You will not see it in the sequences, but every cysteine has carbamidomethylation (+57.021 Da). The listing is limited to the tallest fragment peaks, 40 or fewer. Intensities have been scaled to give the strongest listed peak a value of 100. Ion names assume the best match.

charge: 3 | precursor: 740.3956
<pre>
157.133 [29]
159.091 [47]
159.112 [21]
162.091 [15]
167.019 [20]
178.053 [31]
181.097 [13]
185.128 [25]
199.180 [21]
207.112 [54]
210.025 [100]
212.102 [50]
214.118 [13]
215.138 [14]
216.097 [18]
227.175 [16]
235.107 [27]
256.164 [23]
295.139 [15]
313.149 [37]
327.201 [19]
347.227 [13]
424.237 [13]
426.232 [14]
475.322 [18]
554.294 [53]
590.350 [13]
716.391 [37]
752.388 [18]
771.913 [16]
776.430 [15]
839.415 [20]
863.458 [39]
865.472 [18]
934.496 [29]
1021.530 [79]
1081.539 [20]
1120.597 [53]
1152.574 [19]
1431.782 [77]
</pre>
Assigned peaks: imm W 159.091; a2+ 207.112; internal PN 212.102; internal TL 215.138; internal NT 216.097; b2+ 235.107; internal PNT-H2O 295.139; internal PNT 313.149; y3+ 347.227; internal PNTL 426.232; y4+ 475.322; internal PNTLQ 554.294; y5+ 590.350; y13++ 716.391; y14-NH3++ 771.913; y6+ 776.430; y7+ 863.458; y8+ 934.496; y9+ 1021.530; y10+ 1120.597; y13+ 1431.782
Top hit: FSPNTLQPTIVSASWDKTVK
Probability: 99%
Other contenders: none in contention
Elemental formula: C101H159N25O31 | Theoretical neutral mass: 2218.1634 Da | Taxon: Arabidopsis thaliana | Order taken from the database: F1-S2, P3-Q7, P8-I10, T18-K20

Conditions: The sample analysed here came from Arabidopsis thaliana. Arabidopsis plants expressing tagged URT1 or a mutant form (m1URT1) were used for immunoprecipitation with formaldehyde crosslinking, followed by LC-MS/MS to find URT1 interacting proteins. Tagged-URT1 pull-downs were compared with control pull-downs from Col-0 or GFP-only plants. Protein cleavage by trypsin.